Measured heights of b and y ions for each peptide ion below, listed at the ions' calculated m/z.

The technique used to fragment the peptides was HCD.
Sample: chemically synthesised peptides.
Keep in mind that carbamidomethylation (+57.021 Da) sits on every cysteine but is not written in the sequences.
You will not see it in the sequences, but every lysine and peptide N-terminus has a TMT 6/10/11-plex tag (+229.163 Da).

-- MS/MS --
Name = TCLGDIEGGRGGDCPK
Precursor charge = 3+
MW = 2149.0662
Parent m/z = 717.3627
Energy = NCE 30
{237.168, 1.0} y2²⁺
{317.183, 1.0} y3²⁺
{331.218, 6.0} b1
{376.276, 13.0} y1
{473.328, 18.0} y2
{491.249, 4.0} b2
{538.279, 1.0} y8²⁺
{566.790, 37.0} y9²⁺
{604.333, 6.0} b3
{633.359, 50.0} y3
{644.829, 11.0} b10²⁺
{661.354, 3.0} b4
{687.854, 74.0} y11²⁺
{748.386, 3.0} y4
{759.364, 100.0} b13²⁺
{773.878, 9.0} y13²⁺
{776.381, 47.0} b5
{805.408, 3.0} y5
{830.420, 7.0} y14²⁺
{839.380, 6.0} b14²⁺
{862.429, 11.0} y6
{889.465, 7.0} b6
{910.435, 14.0} y15²⁺
{1018.508, 20.0} b7
{1075.529, 3.0} b8
{1132.551, 2.0} b9

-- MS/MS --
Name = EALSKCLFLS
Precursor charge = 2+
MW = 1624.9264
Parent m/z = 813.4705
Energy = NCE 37
{219.134, 1.0} y2
{359.213, 24.0} b1
{430.250, 21.0} b2
{494.316, 12.0} b5²⁺
{543.334, 17.0} b3
{574.331, 61.0} b6²⁺
{630.366, 15.0} b4
{630.873, 78.0} b7²⁺
{704.407, 100.0} b8²⁺
{760.949, 38.0} b9²⁺
{996.575, 3.0} y6
{1083.607, 7.0} y7
{1196.691, 3.0} y8
{1267.728, 5.0} y9

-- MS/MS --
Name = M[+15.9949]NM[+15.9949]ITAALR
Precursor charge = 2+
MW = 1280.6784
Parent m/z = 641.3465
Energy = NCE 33
{175.119, 100.0} y1
{288.203, 6.5} y2
{359.240, 3.2} y3
{377.206, 12.9} b1
{430.277, 16.1} y4
{491.249, 3.2} b2
{531.325, 6.5} y5
{638.284, 3.2} b3
{644.409, 9.7} y6
{905.487, 6.5} y8
{994.490, 3.2} b7
{1107.574, 3.2} b8

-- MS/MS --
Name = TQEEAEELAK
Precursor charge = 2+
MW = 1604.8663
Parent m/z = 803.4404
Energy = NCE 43
{331.218, 70.0} b1
{376.276, 100.0} y1
{447.313, 73.0} y2
{459.276, 53.0} b2
{560.397, 33.0} y3
{588.319, 67.0} b3
{689.440, 16.0} y4
{717.362, 79.0} b4
{788.399, 40.0} b5
{818.482, 14.0} y5
{917.441, 55.0} b6
{1046.484, 63.0} b7
{1147.604, 5.0} y8
{1159.568, 19.0} b8
{1230.605, 8.0} b9
{1275.663, 3.0} y9

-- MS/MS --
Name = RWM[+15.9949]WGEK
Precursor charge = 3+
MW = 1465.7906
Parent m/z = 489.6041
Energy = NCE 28
{193.639, 9.0} b1²⁺
{281.674, 5.0} y3²⁺
{286.679, 5.0} b2²⁺
{360.197, 14.0} b3²⁺
{374.713, 10.0} y4²⁺
{376.276, 55.0} y1
{386.271, 10.0} b1
{453.236, 13.0} b4²⁺
{481.747, 6.0} b5²⁺
{505.318, 51.0} y2
{546.268, 13.0} b6²⁺
{562.340, 100.0} y3
{748.419, 29.0} y4

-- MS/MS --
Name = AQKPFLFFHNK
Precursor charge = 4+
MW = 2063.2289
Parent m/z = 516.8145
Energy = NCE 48
{301.207, 20.0} b1
{314.192, 18.2} y3²⁺
{376.276, 40.0} y1
{393.766, 100.0} b3²⁺
{429.266, 16.4} b2
{442.292, 7.3} b4²⁺
{490.319, 60.0} y2
{515.826, 74.6} b5²⁺
{572.368, 30.9} b6²⁺
{627.378, 10.9} y3
{645.902, 7.3} b7²⁺
{774.446, 3.6} y4
{786.524, 3.6} b3

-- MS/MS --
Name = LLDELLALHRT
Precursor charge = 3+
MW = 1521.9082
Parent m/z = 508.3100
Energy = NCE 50
{207.116, 5.0} y3²⁺
{276.167, 8.0} y2
{343.254, 40.0} b1
{413.226, 14.0} y3
{456.338, 18.0} b2
{526.310, 9.0} y4
{571.365, 100.0} b3
{597.347, 15.0} y5
{700.408, 36.0} b4
{710.431, 5.0} y6
{813.492, 4.0} b5

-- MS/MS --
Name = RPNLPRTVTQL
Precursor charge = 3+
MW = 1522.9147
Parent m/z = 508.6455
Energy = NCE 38
{132.102, 100.0} y1
{193.639, 35.3} b1²⁺
{260.160, 11.8} y2
{299.187, 29.4} b3²⁺
{355.729, 23.5} b4²⁺
{361.208, 5.9} y3
{386.271, 35.3} b1
{404.256, 5.9} b5²⁺
{482.306, 23.5} b6²⁺
{532.830, 17.6} b7²⁺
{582.364, 23.5} b8²⁺
{597.367, 11.8} b3
{632.888, 88.2} b9²⁺
{696.917, 70.6} b10²⁺
{710.451, 5.9} b4
{814.478, 41.2} y7
{1138.658, 17.6} y10